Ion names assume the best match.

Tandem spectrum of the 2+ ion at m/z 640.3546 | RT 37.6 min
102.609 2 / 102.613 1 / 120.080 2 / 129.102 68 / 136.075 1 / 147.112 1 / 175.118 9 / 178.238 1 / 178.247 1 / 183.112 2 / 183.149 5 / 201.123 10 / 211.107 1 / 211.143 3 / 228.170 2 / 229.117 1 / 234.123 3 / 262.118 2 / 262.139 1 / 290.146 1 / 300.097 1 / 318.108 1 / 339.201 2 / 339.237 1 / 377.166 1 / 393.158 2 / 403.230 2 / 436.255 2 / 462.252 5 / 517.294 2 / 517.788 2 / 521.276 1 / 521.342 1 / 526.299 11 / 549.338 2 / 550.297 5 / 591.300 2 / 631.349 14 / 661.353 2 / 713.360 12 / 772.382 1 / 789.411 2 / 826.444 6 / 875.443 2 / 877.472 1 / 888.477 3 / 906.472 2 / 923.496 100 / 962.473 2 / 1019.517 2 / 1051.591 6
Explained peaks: 175.118 -> y1 +R, 290.146 -> y2 +D, 403.230 -> y3 +L, 550.297 -> y4 +F, 713.360 -> y5 +Y, 826.444 -> y6 +I, 923.496 -> y7 +P, 462.252 -> y7^2+, 1051.591 -> y8 +K, 526.299 -> y8^2+, 229.117 -> b2 +EV, 877.472 -> b7, 906.472 -> y7-17, 517.294 -> y8-18^2+, 517.788 -> y8-17^2+, 211.107 -> b2-18, 339.201 -> b3-18, 436.255 -> b4-18, 549.338 -> b5-18, 201.123 -> a2, 631.349 -> parent-18^2+, 183.149 -> int PI-28, 211.143 -> int PI, 228.170 -> int VK, 339.237 -> int KPI, 521.276 -> int PIYF, 120.080 -> imm F, 136.075 -> imm Y
What it could be: {"EVKPIYFLDR": "near certain"}
Modified residues: none
Calculated mass: 1278.6972 Da
Mass error: -2.0 ppm
Share of listed intensity explained: 66%
Bonds covered: 8 of 9
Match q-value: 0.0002
Measured neutral mass: 1278.695 Da
Residues whose order the peaks leave open: E1-V2
Another precursor seems to contribute: NFMVQAGDLASK (2+, m/z 640.82): 147.112 -> y1, 262.118 -> b2, 393.158 -> b3, 661.353 -> y7, 789.411 -> y8, 888.477 -> y9, 1019.517 -> y10

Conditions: The specimen is from Prevotella intermedia ATCC 25611 = DSM 20706. Sample details: strain: ATCC 25611; medium: brain-heart infusion and tryptic soy broth with hemin, vitamin K and cysteine; time: 24 h growth. The protease here was trypsin. Measured on Orbitrap Fusion Lumos (HCD).